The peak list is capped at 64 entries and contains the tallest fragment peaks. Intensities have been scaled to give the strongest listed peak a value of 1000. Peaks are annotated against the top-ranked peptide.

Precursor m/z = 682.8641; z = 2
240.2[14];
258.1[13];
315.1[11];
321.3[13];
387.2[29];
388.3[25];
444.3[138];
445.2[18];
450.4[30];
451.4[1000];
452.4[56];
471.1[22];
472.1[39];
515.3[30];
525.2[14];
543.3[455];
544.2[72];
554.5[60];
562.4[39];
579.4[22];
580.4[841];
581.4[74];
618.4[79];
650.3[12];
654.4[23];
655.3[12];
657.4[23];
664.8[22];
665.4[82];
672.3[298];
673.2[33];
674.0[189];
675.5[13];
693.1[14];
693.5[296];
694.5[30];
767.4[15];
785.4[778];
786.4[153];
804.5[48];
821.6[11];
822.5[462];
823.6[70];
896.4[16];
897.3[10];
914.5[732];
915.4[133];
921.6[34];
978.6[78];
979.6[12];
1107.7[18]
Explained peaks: 451.4 [y1+ +K(tmtpro)], 580.4 [y2+ +E], 693.5 [y3+ +L], 822.5 [y4+ +E], 921.6 [y5+ +V], 978.6 [y6+ +G], 554.5 [y7++ +E], 618.4 [y8++ +Q], 258.1 [b2+ +(ac)-SQ], 387.2 [b3+ +E], 444.3 [b4+ +G], 543.3 [b5+ +V], 672.3 [b6+ +E], 785.4 [b7+ +L], 914.5 [b8+ +E], 562.4 [y2-H2O+], 804.5 [y4-H2O+], 525.2 [b5-H2O+], 654.4 [b6-H2O+], 767.4 [b7-H2O+], 896.4 [b8-H2O+], 515.3 [a5+], 674.0 [prec-H2O++], 445.2 [b4+ isotope], 452.4 [y1+ isotope], 544.2 [b5+ isotope], 581.4 [y2+ isotope], 673.2 [b6+ isotope], 694.5 [y3+ isotope], 786.4 [b7+ isotope], 823.6 [y4+ isotope], 897.3 [b8-H2O+ isotope], 915.4 [b8+ isotope], 979.6 [y6+ isotope]
Possible identities:
#1 (ac)-SQEGVELEK(tmtpro), 99%
Calculated mass: 1363.7156 Da | Mass error: -1.4 ppm | Bonds covered: 8 of 8 | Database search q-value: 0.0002 | From protein: Shiftless antiviral inhibitor of ribosomal frameshifting protein (SHFL, Q9NUL5) | Position in protein: 2-10 | Taxon: Homo sapiens | Observed mass: 1363.714 Da

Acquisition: The sample originates from Homo sapiens. OOPS (AGPC phase partition) interfaces and inputs solubilised in RapiGest, reduced, alkylated, trypsin digested, TMTpro labelled, high-pH reverse-phase fractionated; nano-LC C18 on Orbitrap Eclipse, DDA with TMT MS2/MS3. Experimental condition: material: cultured cells; extract: OOPS interface (RNA-bound proteins); mixed conditions: mesothelioma patient-derived cell lines 7T, 8T, 13T and healthy primary control cells. Digestion enzyme: trypsin. Fragmentation technique: CID. Fragment m/z values are accurate only to about 0.5.